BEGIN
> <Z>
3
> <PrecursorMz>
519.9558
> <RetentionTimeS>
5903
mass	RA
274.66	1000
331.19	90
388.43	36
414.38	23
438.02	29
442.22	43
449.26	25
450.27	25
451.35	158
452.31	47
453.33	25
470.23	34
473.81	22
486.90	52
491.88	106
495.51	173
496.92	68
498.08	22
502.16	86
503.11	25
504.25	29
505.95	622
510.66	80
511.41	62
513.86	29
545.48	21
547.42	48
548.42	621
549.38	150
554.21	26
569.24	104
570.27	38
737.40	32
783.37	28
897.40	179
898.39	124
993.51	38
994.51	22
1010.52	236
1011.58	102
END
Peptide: GEGPEVDVNLPK(tmtpro)
Match confidence: firm
Elemental formula: C62[13C]7H113N15[15N]2O23
Monoisotopic mass: 1556.8371 Da
Explained intensity: 85%
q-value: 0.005
Observed mass: 1556.846 Da
Residues whose order the peaks leave open: G1-E5, D7-V8
Peak identities:
- y2(2+), 274.66
- y3(2+), 331.19
- y4(2+), 388.43
- a5, 442.22
- b9(2+), 449.26
- y1, 451.35
- y1 M+1, 452.31
- b5, 470.23
- y6(2+), 495.51
- b10-18(2+), 496.92
- b10(2+), 505.95
- y2, 548.42
- y2 M+1, 549.38
- b11(2+), 554.21
- b6, 569.24
- b6 M+1, 570.27
- b8, 783.37
- b9, 897.40
- b9 M+1, 898.39
- b10-17, 993.51
- b10-17 M+1, 994.51
- b10, 1010.52
- b10 M+1, 1011.58

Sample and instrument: The sample was obtained from Homo sapiens. Protease: trypsin. Instrument used: Orbitrap Fusion. Fragmentation used: CID. Fragment m/z values are accurate only to about 0.5.